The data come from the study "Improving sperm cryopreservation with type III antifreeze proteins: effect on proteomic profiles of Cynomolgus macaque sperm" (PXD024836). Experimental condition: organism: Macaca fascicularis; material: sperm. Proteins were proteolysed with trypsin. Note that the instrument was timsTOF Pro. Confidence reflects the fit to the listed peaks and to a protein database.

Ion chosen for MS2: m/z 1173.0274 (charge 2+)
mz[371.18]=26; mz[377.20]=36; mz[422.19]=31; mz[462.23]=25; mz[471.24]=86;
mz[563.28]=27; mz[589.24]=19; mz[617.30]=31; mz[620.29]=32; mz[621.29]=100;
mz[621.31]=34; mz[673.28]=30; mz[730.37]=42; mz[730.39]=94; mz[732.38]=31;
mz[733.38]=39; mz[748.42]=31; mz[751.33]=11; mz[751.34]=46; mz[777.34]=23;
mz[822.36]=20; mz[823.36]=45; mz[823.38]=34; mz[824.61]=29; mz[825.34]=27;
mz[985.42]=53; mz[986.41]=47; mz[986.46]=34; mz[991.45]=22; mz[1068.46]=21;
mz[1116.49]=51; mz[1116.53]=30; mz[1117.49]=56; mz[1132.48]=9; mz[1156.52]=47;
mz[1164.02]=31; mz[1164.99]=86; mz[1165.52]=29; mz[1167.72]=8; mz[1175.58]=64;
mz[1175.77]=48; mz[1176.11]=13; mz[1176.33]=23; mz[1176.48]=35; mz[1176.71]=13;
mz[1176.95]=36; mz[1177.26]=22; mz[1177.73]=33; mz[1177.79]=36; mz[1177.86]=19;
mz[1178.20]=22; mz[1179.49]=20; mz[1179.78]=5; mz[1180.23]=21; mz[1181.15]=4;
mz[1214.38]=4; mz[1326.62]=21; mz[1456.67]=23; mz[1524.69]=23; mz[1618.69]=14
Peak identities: 371.18 [b3], 462.23 [y4], 563.28 [y5], 617.30 [b5], 620.29 [y6], 730.39 [b6], 751.34 [y7], 777.34 [int(PC(+57.02)VFIC(+57.02))], 822.36 [y8], 985.42 [y9], 1116.49 [y19++], 1164.02 [precursor-H2O++], 1326.62 [y12]
Putative peptide: LPC(+57.02)VFIC(+57.02)ENNLYAMGTSAER, probability 90%
Modifications: carbamidomethylation on C3 and carbamidomethylation on C7; Formula: C100H157N27O32S3; Calculated monoisotopic mass: 2344.0650 Da; Share of listed intensity explained: 24%; Cleavages seen: 11 of 19; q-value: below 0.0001; Measured neutral mass: 2344.040 Da; Order not fixed by the main ion series: P2-C3, V4-F5, C7-E8, N9-L11, S17-R20